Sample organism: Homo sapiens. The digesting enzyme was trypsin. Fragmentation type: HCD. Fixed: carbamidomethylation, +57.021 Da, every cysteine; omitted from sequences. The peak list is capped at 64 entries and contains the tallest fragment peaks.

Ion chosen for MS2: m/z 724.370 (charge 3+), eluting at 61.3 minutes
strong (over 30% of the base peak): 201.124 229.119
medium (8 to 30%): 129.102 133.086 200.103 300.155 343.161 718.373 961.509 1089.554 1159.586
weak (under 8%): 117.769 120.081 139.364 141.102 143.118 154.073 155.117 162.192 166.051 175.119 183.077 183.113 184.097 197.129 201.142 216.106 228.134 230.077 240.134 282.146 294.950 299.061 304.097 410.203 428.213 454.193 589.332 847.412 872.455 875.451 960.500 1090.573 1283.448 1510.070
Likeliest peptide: DLAQINDLQAQLEEANKEK with an M+1 precursor (medium, 65%); else DLAQIN(+0.98)DLQAQLEEANKEK (very low, 15%); else DLAQINDLQ(+0.98)AQLEEANKEK (very low, 5%); else other (very low, 15%)
Organism: Homo sapiens
Peak identities (best match):
589.332	y5
718.373	y6 +E
847.412	y7 +E
960.500	y8 +L
1159.586	y10 +AQ
229.119	b2 +DL
300.155	b3 +A
428.213	b4 +Q
129.102	y1-H2O
282.146	b3-H2O
410.203	b4-H2O
201.124	a2
200.103	int(AQ)
228.134	int(IN)
230.077	int(ND)
343.161	int(IND)
961.509	y8 13C